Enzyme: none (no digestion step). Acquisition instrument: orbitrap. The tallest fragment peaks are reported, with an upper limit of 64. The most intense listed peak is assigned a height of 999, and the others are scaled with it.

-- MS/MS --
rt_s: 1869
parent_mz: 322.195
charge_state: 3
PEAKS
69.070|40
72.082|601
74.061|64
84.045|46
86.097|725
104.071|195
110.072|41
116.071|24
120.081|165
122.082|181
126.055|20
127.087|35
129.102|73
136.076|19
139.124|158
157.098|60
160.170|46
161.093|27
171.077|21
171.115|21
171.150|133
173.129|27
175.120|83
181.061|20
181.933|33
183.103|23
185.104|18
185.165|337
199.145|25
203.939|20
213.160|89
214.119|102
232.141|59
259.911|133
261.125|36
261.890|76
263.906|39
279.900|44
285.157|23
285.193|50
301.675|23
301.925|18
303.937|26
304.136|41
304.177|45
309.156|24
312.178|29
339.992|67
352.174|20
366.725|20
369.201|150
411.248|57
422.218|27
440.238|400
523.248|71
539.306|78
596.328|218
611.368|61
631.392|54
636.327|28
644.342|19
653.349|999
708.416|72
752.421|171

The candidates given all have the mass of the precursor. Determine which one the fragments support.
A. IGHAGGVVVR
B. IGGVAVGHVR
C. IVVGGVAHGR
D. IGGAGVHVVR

C
For the b and y ions, the match counts are 2 for A, 3 for B, 10 for C and 2 for D.

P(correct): 0.99
Matched peaks: 72.082 immonium V, 86.097 immonium L/I, 110.072 immonium H, 129.102 internal-VG-CO, 157.098 internal-VG, 171.115 internal-VA, 171.150 internal-VV-CO, 175.120 y(1), 185.104 y(3)++, 185.165 a(2), 199.145 internal-VV, 213.160 b(2), 214.119 internal-VGG, 232.141 y(2), 285.157 internal-GGVA, 352.174 y(3)-NH3, 369.201 y(3), 440.238 y(4), 539.306 y(5), 596.328 y(6), 636.327 y(7)-NH3, 653.349 y(7), 752.421 y(8)